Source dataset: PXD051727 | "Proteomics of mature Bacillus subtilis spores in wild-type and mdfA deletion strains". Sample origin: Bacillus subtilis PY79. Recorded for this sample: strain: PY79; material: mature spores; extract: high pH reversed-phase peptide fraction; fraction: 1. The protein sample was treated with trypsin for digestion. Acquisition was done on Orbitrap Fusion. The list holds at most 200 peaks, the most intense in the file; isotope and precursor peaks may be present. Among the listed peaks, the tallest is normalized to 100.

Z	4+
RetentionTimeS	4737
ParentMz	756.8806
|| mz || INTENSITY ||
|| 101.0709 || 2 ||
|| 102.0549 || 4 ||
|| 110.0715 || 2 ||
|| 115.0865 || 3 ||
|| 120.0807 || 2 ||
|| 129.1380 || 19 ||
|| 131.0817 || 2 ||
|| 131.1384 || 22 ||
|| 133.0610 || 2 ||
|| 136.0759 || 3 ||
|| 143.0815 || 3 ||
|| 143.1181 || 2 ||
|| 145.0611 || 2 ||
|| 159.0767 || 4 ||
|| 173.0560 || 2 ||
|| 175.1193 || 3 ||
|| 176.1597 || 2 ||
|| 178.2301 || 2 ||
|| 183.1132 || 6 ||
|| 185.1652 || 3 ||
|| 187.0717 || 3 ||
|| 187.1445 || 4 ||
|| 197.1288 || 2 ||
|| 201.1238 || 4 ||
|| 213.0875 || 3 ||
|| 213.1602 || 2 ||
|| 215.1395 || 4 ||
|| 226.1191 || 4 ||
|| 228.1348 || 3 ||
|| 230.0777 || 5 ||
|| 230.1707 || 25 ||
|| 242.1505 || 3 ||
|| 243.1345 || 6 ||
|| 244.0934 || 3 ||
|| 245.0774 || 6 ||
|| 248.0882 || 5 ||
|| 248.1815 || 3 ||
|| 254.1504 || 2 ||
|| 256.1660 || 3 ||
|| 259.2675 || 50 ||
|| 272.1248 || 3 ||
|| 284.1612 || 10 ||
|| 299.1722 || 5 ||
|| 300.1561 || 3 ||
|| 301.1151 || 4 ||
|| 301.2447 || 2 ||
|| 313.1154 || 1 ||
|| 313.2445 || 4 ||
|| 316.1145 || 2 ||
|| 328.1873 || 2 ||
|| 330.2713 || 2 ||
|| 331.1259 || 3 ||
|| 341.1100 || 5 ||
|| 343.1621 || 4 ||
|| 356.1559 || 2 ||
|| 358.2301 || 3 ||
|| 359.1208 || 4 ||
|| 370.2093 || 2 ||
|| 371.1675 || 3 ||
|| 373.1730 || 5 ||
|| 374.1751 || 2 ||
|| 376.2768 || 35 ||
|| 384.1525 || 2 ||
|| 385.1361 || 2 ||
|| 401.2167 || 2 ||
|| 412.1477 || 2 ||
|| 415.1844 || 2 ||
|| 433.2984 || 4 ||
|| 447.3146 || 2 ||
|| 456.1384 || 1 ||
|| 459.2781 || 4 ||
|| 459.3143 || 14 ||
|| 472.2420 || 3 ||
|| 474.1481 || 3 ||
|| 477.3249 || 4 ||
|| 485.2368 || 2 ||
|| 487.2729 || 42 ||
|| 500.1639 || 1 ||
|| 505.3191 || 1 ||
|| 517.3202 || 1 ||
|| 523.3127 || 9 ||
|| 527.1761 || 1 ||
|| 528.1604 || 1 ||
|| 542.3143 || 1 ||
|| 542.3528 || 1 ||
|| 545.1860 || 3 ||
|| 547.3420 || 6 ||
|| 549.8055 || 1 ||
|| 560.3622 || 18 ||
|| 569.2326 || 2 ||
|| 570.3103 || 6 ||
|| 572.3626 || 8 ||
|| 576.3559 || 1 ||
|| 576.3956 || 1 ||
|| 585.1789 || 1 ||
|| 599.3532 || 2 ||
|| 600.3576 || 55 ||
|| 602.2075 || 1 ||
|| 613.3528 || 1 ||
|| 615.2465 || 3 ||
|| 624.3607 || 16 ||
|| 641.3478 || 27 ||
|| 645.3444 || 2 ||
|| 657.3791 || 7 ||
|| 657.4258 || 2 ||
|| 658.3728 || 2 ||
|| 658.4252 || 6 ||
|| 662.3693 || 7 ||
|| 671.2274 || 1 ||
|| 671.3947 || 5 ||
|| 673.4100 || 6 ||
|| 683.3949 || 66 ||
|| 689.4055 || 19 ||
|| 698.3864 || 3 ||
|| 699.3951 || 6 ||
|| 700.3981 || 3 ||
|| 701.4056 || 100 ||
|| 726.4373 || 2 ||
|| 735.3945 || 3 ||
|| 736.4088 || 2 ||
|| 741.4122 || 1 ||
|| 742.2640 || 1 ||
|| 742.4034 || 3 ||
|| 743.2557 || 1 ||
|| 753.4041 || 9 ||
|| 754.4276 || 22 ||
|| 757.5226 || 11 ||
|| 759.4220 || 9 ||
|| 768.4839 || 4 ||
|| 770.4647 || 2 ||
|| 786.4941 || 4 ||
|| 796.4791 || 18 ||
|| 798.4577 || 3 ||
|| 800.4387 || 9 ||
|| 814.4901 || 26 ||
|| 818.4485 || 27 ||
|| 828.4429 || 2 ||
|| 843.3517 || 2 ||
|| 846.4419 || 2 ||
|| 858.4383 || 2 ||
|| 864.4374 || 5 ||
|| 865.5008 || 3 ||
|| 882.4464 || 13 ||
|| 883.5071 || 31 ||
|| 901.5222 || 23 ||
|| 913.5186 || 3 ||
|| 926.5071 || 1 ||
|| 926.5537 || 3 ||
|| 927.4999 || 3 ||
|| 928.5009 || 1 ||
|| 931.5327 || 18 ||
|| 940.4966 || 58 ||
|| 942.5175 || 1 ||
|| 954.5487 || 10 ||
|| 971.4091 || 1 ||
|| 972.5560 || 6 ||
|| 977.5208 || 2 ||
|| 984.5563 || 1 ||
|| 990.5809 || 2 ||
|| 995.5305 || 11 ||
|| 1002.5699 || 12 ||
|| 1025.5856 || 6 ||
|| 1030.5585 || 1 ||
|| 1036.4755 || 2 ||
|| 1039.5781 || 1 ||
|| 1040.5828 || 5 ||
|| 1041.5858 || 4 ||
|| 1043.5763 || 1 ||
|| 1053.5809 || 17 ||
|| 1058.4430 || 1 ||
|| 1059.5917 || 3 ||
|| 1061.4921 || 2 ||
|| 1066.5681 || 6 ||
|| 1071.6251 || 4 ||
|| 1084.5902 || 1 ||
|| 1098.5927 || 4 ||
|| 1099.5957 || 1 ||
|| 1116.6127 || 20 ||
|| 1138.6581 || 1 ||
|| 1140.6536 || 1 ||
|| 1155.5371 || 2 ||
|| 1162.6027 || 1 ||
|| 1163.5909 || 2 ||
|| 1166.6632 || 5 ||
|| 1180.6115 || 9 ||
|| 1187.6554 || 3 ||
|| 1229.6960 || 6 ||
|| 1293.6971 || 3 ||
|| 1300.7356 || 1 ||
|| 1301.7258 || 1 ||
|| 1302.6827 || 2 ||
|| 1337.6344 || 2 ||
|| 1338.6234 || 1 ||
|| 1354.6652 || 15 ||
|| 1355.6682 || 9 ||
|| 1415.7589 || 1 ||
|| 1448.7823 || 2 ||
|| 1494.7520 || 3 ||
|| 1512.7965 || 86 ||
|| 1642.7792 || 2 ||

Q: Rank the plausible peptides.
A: [TMT6plex]-GAEITISASGADENDALNALEETM[Oxidation]K[TMT6plex] (0.99)

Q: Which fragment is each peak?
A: E immonium at 102.0549; tag reporter at 129.1380; int SA-CO at 131.0817; tag reporter at 131.1384; int SG at 145.0611; int SA at 159.0767; int IS-H2O at 183.1132; int AD at 187.0717; int IT-CO at 187.1445; int IT-H2O at 197.1288; int IS at 201.1238; int IT at 215.1395; int LN at 228.1348; int ND at 230.0777; cleaved tag at 230.1707; int EI at 243.1345; int EN at 244.0934; int DE at 245.0774; int ALN at 299.1722; int DAL at 300.1561; int NDA at 301.1151; int ADE at 316.1145; int SGAD at 331.1259; int DEN-H2O at 341.1100; b2 at 358.2301; int DEN at 359.1208; int ALNA at 370.2093; y1 at 376.2768; a3 at 459.2781; y2-CH4SO at 459.3143; int DEND at 474.1481; b3 at 487.2729; y2 at 523.3127; y3-CH4SO at 560.3622; a4 at 572.3626; b4 at 600.3576; y3 at 624.3607; a5 at 673.4100; b5-H2O at 683.3949; y4-CH4SO at 689.4055; b5 at 701.4056; y4-H2O at 735.3945; y4 at 753.4041; a6 at 786.4941; b6-H2O at 796.4791; b6 at 814.4901; y5-CH4SO at 818.4485; y5-H2O at 864.4374; y5 at 882.4464; b7-H2O at 883.5071; b7 at 901.5222; y6-CH4SO at 931.5327; b8-H2O at 954.5487; b8 at 972.5560; y6-H2O at 977.5208; y6 at 995.5305; y7-CH4SO at 1002.5699; b9 at 1059.5917; y7 at 1066.5681; b10-H2O at 1098.5927; b10-H2O M+1 at 1099.5957; b10 at 1116.6127; y8-H2O at 1162.6027; y8-NH3 at 1163.5909; y8 at 1180.6115; b11 at 1187.6554; y9-CH4SO at 1229.6960; y9 at 1293.6971; y10-CH4SO at 1300.7356; b12 at 1302.6827; y11-CH4SO at 1415.7589; b15-H2O at 1642.7792

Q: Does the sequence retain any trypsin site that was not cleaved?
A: Missed cleavages: none.

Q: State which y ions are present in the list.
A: y1, y2, y3, y4, y5, y6, y7, y8 and y9.

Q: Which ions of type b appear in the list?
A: b2, b3, b4, b5, b6, b7, b8, b9, b10, b11 and b12.

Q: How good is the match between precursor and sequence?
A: The theoretical m/z is 756.8825, which gives an error of -2.6 ppm.